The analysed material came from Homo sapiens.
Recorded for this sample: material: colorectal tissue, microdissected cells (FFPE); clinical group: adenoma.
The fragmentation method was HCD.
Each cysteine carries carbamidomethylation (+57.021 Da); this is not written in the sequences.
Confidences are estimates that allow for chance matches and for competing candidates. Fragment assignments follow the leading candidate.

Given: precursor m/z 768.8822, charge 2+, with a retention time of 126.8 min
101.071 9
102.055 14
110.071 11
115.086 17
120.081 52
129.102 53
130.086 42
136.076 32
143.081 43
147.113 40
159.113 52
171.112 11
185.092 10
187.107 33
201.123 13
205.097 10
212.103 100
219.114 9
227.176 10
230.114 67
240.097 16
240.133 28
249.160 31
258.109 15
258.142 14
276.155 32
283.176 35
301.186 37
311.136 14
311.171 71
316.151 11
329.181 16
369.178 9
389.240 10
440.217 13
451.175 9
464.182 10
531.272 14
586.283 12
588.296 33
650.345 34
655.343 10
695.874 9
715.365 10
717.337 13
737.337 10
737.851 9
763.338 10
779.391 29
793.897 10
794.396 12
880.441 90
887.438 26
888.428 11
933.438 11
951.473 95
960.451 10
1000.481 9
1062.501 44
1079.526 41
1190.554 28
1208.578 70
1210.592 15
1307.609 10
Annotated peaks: [(101.071, "imm Q"), (102.055, "imm E"), (115.086, "a2"), (120.081, "imm F"), (129.102, "y1-H2O"), (130.086, "y1-NH3"), (143.081, "b2"), (147.113, "y1"), (159.113, "int. SV-CO"), (187.107, "int. SV"), (212.103, "b3-H2O"), (230.114, "b3"), (240.097, "int. EQ-H2O"), (258.109, "int. EQ"), (258.142, "y2-H2O"), (276.155, "y2"), (301.186, "a4"), (311.171, "b4-H2O"), (316.151, "int. SVE"), (329.181, "b4"), (389.240, "y3"), (440.217, "b5-H2O"), (531.272, "y9-H2O 2+"), (586.283, "b6"), (650.345, "y5"), (779.391, "y6"), (880.441, "y7"), (951.473, "y8"), (1062.501, "y9-NH3"), (1079.526, "y9"), (1208.578, "y10")]
Best match: AASVEQATQ(+0.98)NFLEK
Probability correct: 0.95
Next best: AASVEQATQN(+0.98)FLEK [0.05]
Calculated monoisotopic mass: 1535.7468 Da
Intensity explained: 71%
Measured neutral mass: 1535.750 Da